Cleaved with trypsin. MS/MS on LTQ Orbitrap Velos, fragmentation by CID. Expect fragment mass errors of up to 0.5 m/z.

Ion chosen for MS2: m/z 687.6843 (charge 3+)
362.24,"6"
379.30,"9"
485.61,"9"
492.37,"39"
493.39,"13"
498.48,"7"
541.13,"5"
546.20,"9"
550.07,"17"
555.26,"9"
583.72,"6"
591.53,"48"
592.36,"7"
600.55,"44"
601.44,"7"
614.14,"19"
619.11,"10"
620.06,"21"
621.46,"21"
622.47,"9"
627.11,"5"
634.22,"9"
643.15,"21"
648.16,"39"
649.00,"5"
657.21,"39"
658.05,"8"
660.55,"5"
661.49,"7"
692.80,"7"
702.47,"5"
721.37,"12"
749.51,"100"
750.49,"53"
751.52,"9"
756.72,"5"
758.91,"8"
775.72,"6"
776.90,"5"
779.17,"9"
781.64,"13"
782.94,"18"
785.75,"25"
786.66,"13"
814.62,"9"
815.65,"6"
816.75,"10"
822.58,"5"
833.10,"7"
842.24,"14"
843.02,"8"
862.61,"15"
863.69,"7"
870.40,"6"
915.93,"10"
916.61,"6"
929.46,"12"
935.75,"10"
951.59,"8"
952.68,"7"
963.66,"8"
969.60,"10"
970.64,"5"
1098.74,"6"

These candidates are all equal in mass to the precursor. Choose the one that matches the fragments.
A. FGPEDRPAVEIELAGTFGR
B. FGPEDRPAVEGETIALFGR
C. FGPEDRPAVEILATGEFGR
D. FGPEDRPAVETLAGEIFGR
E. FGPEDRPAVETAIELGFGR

Answer: D

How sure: 99%
Annotation:
y3: 379.30
y4: 492.37
y5: 621.46
y7: 749.51
y8: 862.61
y9: 963.66
y17++: 929.46
y17+++: 620.06
b6: 702.47
b8: 870.40
b9: 969.60
b9++: 485.61
b10: 1098.74
b10++: 550.07
b11++: 600.55
b12++: 657.21
b15++: 785.75
b16++: 842.24
b17++: 915.93
y3-NH3: 362.24
y6-NH3: 661.49
b9-H2O: 951.59
b11-H2O++: 591.53
b12-H2O++: 648.16
y4 M+1: 493.39
y5 M+1: 622.47
y7 M+1: 750.49
y8 M+1: 863.69
b9 M+1: 970.64